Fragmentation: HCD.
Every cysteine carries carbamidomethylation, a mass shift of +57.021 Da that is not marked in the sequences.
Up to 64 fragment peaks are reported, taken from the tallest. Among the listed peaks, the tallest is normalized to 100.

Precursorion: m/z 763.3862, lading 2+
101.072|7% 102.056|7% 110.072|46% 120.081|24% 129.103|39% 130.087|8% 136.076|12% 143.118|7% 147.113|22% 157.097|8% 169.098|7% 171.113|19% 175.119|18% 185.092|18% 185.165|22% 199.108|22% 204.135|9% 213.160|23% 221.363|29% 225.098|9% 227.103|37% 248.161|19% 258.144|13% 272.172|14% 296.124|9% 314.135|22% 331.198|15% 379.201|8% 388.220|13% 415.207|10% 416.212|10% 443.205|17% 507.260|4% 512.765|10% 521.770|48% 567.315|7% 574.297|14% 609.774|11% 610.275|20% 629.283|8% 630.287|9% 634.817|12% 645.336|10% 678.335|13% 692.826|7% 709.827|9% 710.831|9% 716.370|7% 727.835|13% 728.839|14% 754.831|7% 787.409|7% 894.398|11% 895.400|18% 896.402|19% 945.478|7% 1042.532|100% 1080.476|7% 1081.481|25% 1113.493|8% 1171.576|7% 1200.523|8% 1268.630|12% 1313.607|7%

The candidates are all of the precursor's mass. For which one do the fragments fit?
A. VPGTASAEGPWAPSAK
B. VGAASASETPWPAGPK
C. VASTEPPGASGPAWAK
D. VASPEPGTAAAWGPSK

VASPEPGTAAAWGPSK, option D. Ion types: b and y; matched: 3 for A, 2 for B, 8 for C and 16 for D.

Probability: 99%
Peak identities: y1 = 147.113 | y3 = 331.198 | y4 = 388.220 | y5 = 574.297 | y6 = 645.336 | y7 = 716.370 | y8 = 787.409 | y10 = 945.478 | y11 = 1042.532 | y11^2+ = 521.770 | y12 = 1171.576 | y13 = 1268.630 | y13^2+ = 634.817 | y14^2+ = 678.335 | b2 = 171.113 | b3 = 258.144 | y1-18 = 129.103 | y1-17 = 130.087 | y11-18^2+ = 512.765 | a2 = 143.118 | int SPE-18 = 296.124 | int SPE = 314.135 | immonium E = 102.056